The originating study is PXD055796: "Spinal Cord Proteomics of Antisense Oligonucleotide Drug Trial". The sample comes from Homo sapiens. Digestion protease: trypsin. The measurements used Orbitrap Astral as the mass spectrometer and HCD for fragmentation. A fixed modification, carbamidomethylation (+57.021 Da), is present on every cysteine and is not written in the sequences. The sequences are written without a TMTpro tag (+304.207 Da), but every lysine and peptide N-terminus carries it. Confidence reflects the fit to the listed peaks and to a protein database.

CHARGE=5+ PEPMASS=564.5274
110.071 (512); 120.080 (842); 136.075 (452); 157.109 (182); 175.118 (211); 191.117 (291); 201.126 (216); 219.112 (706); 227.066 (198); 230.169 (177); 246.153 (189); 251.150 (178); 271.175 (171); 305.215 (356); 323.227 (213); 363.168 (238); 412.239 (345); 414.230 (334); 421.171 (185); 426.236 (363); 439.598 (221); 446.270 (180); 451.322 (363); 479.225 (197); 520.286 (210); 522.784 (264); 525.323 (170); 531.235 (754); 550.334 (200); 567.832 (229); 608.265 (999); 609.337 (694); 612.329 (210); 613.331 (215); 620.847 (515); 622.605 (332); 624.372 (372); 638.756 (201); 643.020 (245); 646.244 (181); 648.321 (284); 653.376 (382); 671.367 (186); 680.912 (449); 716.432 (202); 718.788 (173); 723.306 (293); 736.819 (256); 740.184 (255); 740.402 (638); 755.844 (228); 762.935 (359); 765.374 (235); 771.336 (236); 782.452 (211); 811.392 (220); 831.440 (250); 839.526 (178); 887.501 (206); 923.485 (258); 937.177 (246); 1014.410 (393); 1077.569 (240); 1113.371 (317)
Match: FALPSPQHILGLPVGQHIYLSAR (good)
Mods: only the fixed ones
Calculated mass: 2817.5978 Da
Error: +1.0 ppm
Backbone bonds with an ion: 7 of 22
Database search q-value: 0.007
Source protein: NADH-cytochrome b5 reductase 3 (CYB5R3, P00387)
Residues: 62-84
Assigned peaks:
120.080,immonium F
609.337,y(5)
620.847,y(11)^2
110.071,immonium H
136.075,immonium Y
305.215,cleaved tag
414.230,y(11)^3
522.784,y(9)^2
175.118,y(1)
612.329,y(11)-NH3^2
887.501,y(16)^2
246.153,y(2)
157.109,y(1)-H2O
446.270,y(4)